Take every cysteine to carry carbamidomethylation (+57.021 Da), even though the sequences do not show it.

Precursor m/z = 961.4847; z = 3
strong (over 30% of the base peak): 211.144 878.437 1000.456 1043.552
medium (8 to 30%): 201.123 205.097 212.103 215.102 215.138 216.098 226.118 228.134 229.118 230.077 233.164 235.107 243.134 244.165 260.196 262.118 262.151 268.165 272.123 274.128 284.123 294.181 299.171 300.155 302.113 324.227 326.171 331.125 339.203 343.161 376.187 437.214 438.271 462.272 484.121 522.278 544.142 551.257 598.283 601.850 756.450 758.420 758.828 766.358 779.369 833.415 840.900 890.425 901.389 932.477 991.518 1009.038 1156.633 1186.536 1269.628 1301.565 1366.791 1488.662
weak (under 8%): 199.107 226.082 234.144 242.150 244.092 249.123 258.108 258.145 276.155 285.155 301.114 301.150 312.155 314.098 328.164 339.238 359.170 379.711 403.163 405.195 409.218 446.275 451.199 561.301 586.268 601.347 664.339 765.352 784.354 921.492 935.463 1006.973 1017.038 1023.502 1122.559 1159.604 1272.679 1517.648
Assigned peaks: 260.196 -> y2, 268.165 -> internal PLG, 285.155 -> internal LGN, 324.227 -> internal PLL, 331.125 -> internal DNT, 403.163 -> internal TDW, 446.275 -> y3, 451.199 -> b7++, 522.278 -> y9++, 561.301 -> y4, 586.268 -> b5, 598.283 -> internal PLGNTD, 758.828 -> b12++, 833.415 -> y7, 901.389 -> b7, 991.518 -> y17++, 1000.456 -> b8, 1043.552 -> y9, 1156.633 -> y10, 1186.536 -> b9, 1301.565 -> b10
Proposed peptides:
  NSNNRWEVWDNTPLLPLGNTDWLK | 0.99
PTMs: none
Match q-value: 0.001
Observed mass: 2881.432 Da
Order taken from the database: N1-R5, W6-E7, N11-T12, P13-L14, P16-L17, G18-T20, L23-K24

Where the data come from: Cleaved with trypsin. Fragmentation by HCD; spectra measured on Q Exactive.